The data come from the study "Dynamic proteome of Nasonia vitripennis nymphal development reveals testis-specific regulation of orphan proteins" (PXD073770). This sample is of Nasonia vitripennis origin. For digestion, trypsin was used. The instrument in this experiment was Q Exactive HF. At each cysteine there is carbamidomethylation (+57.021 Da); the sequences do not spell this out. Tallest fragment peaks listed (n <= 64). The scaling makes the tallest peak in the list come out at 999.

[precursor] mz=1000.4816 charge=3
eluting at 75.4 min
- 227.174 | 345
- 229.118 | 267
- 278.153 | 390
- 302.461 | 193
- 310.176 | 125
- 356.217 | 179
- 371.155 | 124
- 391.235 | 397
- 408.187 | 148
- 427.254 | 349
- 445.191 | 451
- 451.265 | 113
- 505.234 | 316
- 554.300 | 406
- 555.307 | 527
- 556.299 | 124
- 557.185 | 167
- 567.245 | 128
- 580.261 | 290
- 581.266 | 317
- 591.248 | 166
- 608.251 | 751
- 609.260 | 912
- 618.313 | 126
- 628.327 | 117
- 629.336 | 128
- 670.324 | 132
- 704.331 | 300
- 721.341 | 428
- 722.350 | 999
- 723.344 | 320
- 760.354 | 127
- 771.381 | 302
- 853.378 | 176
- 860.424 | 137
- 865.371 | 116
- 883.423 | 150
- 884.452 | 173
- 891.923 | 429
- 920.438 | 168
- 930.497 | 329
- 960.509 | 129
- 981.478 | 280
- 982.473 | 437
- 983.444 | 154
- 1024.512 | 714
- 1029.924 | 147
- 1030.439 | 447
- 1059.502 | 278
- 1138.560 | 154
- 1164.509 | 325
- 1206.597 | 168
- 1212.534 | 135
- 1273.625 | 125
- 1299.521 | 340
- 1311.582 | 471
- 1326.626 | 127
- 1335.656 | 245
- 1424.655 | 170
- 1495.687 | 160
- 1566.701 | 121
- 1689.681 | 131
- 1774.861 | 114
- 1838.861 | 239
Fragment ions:
y2 310.176
y9 1024.512
y10 1138.560
y12 1326.626
y17++ 891.923
y9-CH4SO 960.509
y17-NH3++ 883.423
Plausible peptides:
  AINPENGFFGVAPGTSNSTNPNAM(ox)ATIYK 60%
Precursor neutral mass: 2998.423 Da